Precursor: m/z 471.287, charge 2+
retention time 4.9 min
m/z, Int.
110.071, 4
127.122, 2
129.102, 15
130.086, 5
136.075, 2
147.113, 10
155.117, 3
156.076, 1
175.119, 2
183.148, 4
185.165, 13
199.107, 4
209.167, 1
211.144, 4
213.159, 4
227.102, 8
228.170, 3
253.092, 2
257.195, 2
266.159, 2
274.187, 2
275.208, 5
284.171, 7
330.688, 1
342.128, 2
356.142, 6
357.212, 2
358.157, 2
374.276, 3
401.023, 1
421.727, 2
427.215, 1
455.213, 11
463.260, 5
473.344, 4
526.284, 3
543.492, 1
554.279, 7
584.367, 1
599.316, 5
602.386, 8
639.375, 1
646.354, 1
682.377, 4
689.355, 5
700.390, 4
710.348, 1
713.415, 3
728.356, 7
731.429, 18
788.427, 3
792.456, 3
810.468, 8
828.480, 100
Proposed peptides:
  LPEEVVKK | 0.99
Molecular formula: C43H76N10O13; Calculated monoisotopic mass: 940.5593 Da; Intensity explained: 72%; Bond coverage: 7 of 7; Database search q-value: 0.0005; Precursor neutral mass: 940.559 Da; Order not shown by the fragments: none
Peak annotations: 828.480 (y7+), 731.429 (y6+), 129.102 (y1-H2O+), 455.213 (internal PEEV), 147.113 (y1+), 810.468 (y7-H2O+), 602.386 (y5+), 227.102 (internal PE), 554.279 (internal PEEVV), 356.142 (internal PEE), 130.086 (y1-NH3+), 275.208 (y2+), 183.148 (a2+), 473.344 (y4+), 682.377 (internal PEEVVK), 199.107 (internal PE-CO), 211.144 (b2+), 713.415 (y6-H2O+), 374.276 (y3+), 228.170 (internal VK), 358.157 (internal EEV), 357.212 (y6-H2O++), 257.195 (y2-H2O+)

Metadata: The digesting enzyme was trypsin. Analysis was carried out on Orbitrap Fusion Lumos.